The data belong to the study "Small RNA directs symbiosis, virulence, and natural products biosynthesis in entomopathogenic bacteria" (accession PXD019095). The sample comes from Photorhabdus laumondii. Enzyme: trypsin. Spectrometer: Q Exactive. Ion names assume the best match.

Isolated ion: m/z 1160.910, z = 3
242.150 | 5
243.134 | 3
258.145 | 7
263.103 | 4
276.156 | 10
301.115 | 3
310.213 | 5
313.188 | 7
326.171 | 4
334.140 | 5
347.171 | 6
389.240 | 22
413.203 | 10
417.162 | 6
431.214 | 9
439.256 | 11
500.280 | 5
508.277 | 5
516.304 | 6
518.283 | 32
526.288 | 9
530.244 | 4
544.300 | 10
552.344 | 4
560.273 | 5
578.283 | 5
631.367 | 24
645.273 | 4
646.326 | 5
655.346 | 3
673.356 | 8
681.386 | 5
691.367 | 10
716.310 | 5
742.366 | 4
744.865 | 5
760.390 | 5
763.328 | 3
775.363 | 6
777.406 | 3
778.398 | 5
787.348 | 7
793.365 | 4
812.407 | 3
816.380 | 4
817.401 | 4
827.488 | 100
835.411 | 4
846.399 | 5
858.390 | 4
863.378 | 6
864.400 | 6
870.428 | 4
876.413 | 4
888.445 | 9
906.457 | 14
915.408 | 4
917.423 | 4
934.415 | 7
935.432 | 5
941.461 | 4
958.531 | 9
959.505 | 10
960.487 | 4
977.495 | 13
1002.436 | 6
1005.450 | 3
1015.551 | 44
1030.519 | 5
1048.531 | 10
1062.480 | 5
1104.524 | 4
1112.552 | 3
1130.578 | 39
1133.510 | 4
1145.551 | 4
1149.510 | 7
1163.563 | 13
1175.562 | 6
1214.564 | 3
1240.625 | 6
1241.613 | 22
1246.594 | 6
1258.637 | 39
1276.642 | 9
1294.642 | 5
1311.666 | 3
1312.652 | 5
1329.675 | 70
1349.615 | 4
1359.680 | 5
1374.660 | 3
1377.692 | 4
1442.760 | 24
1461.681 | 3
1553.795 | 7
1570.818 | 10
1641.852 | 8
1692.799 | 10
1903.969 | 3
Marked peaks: y2 (276.156), y3 (389.240), y4 (518.283), y5 (631.367), y7 (827.488), y8 (958.531), y9 (1015.551), y9²⁺ (508.277), y10 (1130.578), y11 (1258.637), y12 (1329.675), y13 (1442.760), y14 (1570.818), y15 (1641.852), b4 (431.214), b5 (544.300), b6 (691.367), b7 (778.398), b9 (906.457), b10 (977.495), b11 (1048.531), b12 (1163.563), b13 (1276.642), b14 (1377.692), b17 (1692.799), y2-H2O (258.145), y4-H2O (500.280), y11-H2O (1240.625), y11-NH3 (1241.613), y12-H2O (1311.666), y12-NH3 (1312.652), y14-NH3 (1553.795), y14-NH3²⁺ (777.406), b3-H2O (326.171), b4-H2O (413.203), b5-H2O (526.288), b6-H2O (673.356), b7-H2O (760.390), b9-H2O (888.445), b11-H2O (1030.519), b12-H2O (1145.551), b14-H2O (1359.680), a5 (516.304), int QL (242.150), int IE (243.134), int DF (263.103), int QDG (301.115), int PVI (310.213), int AQL (313.188), int ADF (334.140), int FAQ (347.171), int TEAD (417.162), int PVIE (439.256), int PVIEL (552.344), int PVIELE (681.386)
Assignment: ITESLFSGAAADLTEADFAQLAQDGMPVIELEK (99%)
Modifications: none | Elemental formula: C153H242N36O54S | Calculated monoisotopic mass: 3479.7018 Da | Bond coverage: 24 of 32 | Source protein: Tyrosine--tRNA ligase 1 (tyrS1, Q7N3W6) | Position in protein: 323-355 | Species: Photorhabdus laumondii | Observed mass: 3479.708 Da